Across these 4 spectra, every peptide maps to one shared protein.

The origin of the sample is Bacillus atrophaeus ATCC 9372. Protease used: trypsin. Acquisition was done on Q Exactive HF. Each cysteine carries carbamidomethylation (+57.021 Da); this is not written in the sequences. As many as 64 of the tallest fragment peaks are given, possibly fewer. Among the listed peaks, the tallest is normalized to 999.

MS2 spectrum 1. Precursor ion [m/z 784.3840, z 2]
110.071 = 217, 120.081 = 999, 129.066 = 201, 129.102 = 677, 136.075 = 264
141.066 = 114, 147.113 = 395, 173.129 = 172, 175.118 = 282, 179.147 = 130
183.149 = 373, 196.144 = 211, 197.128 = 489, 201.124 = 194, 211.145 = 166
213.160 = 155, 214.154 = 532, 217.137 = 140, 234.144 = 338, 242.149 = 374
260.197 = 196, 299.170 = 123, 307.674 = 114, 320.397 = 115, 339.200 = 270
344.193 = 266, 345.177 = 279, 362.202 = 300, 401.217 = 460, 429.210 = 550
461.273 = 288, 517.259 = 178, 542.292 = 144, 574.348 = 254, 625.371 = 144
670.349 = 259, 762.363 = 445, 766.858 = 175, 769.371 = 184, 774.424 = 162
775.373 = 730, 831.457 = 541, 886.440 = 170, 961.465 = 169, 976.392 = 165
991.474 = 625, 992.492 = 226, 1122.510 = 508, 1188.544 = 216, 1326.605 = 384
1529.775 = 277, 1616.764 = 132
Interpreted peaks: 120.081 [Imm-F], 129.066 [internal-GA], 129.102 [y1-H2O], 147.113 [y1], 213.160 [internal-LV], 214.154 [a2], 234.144 [y2], 242.149 [b2], 299.170 [b3], 344.193 [y3-H2O], 345.177 [y3-NH3], 362.202 [y3], 429.210 [b4-NH3], 461.273 [y4], 574.348 [y5], 774.424 [y7], 775.373 [prec-H2O 2+], 831.457 [y8], 976.392 [b9-H2O], 991.474 [y9], 1122.510 [y10], 1188.544 [b11-H2O], 1326.605 [y12]
First choice: QLGFMCGAELVQSK (prob. 99%)

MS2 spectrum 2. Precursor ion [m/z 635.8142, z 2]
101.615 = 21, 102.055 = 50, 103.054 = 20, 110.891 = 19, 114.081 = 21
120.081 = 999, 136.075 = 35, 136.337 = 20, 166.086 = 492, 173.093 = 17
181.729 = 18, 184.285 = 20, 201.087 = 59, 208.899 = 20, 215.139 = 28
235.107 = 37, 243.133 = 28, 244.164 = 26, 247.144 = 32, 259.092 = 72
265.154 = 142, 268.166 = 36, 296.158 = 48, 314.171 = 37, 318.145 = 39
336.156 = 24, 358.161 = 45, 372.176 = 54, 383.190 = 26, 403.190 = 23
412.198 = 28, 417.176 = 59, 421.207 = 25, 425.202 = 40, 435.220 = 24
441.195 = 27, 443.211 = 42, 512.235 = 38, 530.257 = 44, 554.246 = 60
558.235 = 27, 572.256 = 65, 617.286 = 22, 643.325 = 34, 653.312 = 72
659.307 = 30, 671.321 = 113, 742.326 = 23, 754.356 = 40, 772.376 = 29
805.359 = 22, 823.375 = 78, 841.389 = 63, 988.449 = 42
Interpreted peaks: 102.055 [a1], 120.081 [Imm-F], 166.086 [y1], 173.093 [a2], 201.087 [b2], 215.139 [internal-IE-CO], 235.107 [internal-SF], 243.133 [internal-IE], 247.144 [y2-H2O], 259.092 [internal-EE], 265.154 [y2], 296.158 [b3-H2O], 314.171 [b3], 318.145 [internal-TSF-H2O], 336.156 [internal-TSF], 358.161 [internal-EEV], 372.176 [internal-IEE], 425.202 [b4-H2O], 435.220 [internal-VTSF], 443.211 [b4], 554.246 [b5-H2O], 572.256 [b5], 643.325 [a6], 653.312 [b6-H2O], 671.321 [b6], 754.356 [b7-H2O], 772.376 [b7], 841.389 [b8-H2O], 988.449 [b9-H2O]
First choice: EAIEEVTSFVF (prob. 99%)

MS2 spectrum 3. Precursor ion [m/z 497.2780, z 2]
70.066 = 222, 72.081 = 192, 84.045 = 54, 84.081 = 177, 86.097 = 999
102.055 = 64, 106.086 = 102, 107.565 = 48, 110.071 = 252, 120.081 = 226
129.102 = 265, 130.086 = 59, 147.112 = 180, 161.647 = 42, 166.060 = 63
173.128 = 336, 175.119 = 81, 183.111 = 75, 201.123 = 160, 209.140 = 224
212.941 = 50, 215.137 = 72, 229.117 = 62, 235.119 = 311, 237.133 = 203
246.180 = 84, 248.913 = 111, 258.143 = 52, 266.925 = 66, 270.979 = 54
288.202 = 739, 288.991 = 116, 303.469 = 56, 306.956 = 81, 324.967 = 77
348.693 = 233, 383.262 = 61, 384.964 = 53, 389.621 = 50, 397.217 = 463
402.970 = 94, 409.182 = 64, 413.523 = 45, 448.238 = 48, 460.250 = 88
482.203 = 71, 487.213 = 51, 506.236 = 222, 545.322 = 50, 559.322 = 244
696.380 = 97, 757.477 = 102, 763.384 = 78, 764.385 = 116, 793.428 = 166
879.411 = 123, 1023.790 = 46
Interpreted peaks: 70.066 [Imm-P], 72.081 [Imm-V], 86.097 [Imm-L/I], 110.071 [Imm-H], 173.128 [a2], 175.119 [y1], 183.111 [b2-H2O], 201.123 [b2], 209.140 [internal-HV-CO], 229.117 [internal-DI], 235.119 [internal-PH], 237.133 [internal-HV], 288.202 [y2], 348.693 [y6 2+], 397.217 [y7 2+], 409.182 [internal-HVGD], 460.250 [y4], 506.236 [internal-PHVGD], 559.322 [y5], 696.380 [y6], 793.428 [y7]
First choice: SLPHVGDIR (prob. 99%)

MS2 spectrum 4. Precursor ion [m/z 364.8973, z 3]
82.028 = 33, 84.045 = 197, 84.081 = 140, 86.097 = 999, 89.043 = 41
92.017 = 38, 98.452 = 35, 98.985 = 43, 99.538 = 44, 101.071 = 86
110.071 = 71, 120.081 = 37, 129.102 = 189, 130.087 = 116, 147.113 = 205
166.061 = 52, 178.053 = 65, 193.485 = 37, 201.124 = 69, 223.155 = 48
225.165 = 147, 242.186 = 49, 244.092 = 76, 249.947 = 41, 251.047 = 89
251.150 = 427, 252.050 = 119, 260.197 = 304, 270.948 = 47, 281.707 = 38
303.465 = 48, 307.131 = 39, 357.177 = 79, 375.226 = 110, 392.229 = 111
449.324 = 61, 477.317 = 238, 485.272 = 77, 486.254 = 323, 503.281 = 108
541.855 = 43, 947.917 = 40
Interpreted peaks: 84.045 [Imm-Q-NH3], 84.081 [Imm-K-NH3], 86.097 [Imm-L/I], 101.071 [Imm-Q], 110.071 [Imm-H], 129.102 [y1-H2O], 130.087 [y1-NH3], 147.113 [y1], 223.155 [a2], 242.186 [y2-H2O], 244.092 [internal-QD], 251.150 [b2], 260.197 [y2], 357.177 [internal-LQD], 375.226 [y3], 449.324 [a4], 477.317 [b4], 485.272 [y4-H2O], 486.254 [y4-NH3], 503.281 [y4]
First choice: LHLLLQDLK (prob. 99%)

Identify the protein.
Adenosylmethionine-8-amino-7-oxononanoate aminotransferase (bioA, A0ABM5M0F2).

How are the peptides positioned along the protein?
LHLLLQDLK (350-358), SLPHVGDIR (359-367), QLGFMCGAELVQSK (368-381), EAIEEVTSFVF (437-447).

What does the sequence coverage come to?
Sequence coverage is 10% (43 of 447 residues).